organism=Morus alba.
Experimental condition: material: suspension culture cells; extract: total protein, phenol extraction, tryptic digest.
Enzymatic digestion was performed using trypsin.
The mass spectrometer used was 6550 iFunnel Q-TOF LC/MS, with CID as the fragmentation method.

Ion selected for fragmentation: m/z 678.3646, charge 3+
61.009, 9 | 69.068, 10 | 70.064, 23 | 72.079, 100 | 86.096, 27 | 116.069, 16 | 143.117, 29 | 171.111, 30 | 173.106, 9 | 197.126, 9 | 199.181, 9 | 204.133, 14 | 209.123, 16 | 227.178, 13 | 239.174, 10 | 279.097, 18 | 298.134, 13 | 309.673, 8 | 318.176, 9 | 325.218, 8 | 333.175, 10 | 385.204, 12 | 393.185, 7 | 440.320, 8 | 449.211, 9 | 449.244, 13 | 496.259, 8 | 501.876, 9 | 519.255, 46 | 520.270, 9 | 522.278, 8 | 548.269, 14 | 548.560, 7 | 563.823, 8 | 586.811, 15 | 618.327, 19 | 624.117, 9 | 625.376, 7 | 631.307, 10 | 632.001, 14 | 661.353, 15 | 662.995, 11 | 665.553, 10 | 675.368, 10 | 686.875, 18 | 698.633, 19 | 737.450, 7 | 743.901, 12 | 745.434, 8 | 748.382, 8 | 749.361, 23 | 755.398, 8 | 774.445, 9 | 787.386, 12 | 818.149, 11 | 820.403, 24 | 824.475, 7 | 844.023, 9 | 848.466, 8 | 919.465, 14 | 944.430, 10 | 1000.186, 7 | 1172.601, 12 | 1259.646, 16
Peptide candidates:
* GLVDYIISGPVVAMVWEGK [0.99]
Molecular formula: C95H149N21O26S
Calculated monoisotopic mass: 2032.0703 Da
Error: +0.8 ppm
Cleavages seen: 13 of 18
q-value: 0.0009
Protein: Nucleoside diphosphate kinase (L484_001634, W9SL33)
Position in protein: 60-78
Observed mass: 2032.072 Da
Residues whose order the peaks leave open: G1-L2, V3-D4, G9-V11, G18-K19
Explained peaks: 70.064: imm(P); 72.079: imm(V); 86.096: imm(L/I); 143.117: a2; 171.111: b2; 197.126: int(PV); 204.133: y2; 279.097: int(DY); 333.175: y3; 385.204: b4; 519.255: y4; 548.269: b5; 586.811: y11^2; 618.327: y5; 661.353: b6; 686.875: y13^2; 749.361: y6; 774.445: b7; 820.403: y7; 919.465: y8; 1172.601: y11; 1259.646: y12